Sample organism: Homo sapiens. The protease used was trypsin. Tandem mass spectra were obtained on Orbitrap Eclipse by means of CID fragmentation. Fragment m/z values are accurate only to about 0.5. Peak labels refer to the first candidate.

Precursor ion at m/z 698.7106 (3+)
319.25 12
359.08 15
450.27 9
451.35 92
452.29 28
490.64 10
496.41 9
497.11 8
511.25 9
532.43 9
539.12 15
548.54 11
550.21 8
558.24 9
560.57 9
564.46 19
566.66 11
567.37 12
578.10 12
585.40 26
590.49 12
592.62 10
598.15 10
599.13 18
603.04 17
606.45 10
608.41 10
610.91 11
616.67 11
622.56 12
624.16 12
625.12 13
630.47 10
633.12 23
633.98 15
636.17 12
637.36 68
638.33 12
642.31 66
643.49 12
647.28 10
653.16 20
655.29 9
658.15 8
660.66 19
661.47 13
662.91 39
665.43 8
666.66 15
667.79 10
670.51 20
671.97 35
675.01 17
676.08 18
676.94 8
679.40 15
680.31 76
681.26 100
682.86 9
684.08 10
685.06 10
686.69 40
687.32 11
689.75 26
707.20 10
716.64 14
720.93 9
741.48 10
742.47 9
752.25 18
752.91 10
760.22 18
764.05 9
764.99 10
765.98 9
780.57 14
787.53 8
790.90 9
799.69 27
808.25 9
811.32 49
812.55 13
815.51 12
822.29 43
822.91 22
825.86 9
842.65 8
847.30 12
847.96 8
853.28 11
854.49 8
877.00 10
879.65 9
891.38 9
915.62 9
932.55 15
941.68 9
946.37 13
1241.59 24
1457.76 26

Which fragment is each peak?
  451.35 y1 +K[TMTpro]
  637.36 y2 +W
  752.25 y3 +D
  853.28 y4 +T
  642.31 y8(2+)
  941.68 y14(2+)
  496.41 b5
  567.37 b6 +A
  811.32 b8 +MI
  1241.59 b12
  671.97 b13(2+) +T
  1457.76 b14 +D
  822.29 b15(2+) +W
  680.31 b7-H2O
  662.91 b13-H2O(2+)
  452.29 y1+i
  638.33 y2+i

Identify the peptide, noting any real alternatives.
VLGILAMIDEGETDWK[TMTpro]
Confidence: very high, 99%